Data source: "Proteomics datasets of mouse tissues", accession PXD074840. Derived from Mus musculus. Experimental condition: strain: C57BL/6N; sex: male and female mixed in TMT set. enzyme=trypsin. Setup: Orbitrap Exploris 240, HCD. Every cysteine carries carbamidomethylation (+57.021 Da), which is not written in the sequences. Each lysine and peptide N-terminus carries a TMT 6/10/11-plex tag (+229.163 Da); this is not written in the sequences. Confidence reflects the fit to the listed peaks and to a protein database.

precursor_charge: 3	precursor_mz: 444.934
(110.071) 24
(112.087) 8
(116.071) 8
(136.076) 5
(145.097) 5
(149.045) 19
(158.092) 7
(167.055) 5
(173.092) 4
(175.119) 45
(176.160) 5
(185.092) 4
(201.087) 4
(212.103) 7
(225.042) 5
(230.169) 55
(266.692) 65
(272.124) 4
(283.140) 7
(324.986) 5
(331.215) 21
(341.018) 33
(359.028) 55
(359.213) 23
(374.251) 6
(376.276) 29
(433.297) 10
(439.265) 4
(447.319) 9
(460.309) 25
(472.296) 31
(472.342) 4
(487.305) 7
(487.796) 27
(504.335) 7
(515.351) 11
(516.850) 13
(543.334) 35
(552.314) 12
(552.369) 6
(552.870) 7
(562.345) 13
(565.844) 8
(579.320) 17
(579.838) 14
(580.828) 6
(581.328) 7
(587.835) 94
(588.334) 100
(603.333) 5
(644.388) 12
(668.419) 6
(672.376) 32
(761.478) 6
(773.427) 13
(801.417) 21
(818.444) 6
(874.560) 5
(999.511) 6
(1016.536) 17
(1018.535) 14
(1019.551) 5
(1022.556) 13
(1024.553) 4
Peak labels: {"y1": 175.119, "y2++": 266.692, "y3++": 331.215, "y6++": 487.796, "b1": 359.213, "b2": 472.296, "b3": 543.334, "b4": 672.376, "b5": 801.417, "b6++": 579.838, "y1-NH3": 158.092, "y2-NH3": 515.351, "y3-NH3": 644.388, "a5": 773.427, "immonium R-NH3": 112.087, "tag ion": 230.169}
Leading candidate: ELAEEKR - very high
Mods: only the fixed ones
Calculated monoisotopic mass: 1331.7815 Da
Bond coverage: 6 of 6
Observed mass: 1331.780 Da
Residues the ladder does not order: none